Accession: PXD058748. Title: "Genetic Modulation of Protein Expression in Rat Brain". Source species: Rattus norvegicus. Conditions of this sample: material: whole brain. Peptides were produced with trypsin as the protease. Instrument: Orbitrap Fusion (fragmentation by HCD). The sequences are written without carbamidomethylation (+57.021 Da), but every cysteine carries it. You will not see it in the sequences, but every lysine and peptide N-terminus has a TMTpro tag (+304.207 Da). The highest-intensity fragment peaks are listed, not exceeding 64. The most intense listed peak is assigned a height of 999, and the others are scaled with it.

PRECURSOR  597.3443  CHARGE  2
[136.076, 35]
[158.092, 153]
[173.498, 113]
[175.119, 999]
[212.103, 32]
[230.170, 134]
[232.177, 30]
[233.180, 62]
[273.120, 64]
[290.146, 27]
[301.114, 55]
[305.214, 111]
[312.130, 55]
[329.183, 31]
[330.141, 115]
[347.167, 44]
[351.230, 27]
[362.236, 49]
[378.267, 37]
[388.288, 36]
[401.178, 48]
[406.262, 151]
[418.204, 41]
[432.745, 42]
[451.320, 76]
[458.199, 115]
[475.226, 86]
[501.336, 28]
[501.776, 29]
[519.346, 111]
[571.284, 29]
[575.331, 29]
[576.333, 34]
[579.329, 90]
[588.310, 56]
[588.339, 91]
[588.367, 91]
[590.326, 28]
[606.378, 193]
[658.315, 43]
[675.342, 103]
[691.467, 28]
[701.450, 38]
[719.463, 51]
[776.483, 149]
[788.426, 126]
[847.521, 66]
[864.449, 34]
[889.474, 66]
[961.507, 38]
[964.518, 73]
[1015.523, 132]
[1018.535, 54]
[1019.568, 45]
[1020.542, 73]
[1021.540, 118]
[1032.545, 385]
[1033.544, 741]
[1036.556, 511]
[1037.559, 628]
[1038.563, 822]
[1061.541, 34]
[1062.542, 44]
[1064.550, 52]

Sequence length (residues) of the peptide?
Residue count: 9.

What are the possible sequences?
TISLGAGDR
Estimated confidence: 0.99
Runners-up: none close

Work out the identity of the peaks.
mz,ion
175.119,y1
606.378,b3
158.092,y1-NH3
406.262,b1
776.483,b5
788.426,y8
330.141,y3-NH3
458.199,y5-NH3
519.346,b2
305.214,tag ion
675.342,y7
588.367,b3-H2O
588.339,precursor-H2O(2+)
475.226,y5
847.521,b6
273.120,y2-NH3
588.310,y6
301.114,GAGD internal
719.463,b4
401.178,y4-NH3
1019.568,b8
347.167,y3
658.315,y7-NH3
418.204,y4
701.450,b4-H2O
378.267,a1
329.183,SLGA internal
571.284,y6-NH3
501.336,b2-H2O
691.467,a4
290.146,y2

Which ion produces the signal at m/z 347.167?
At m/z 347.167: y3, corresponding to the last 3 residues (GDR), charge 1+.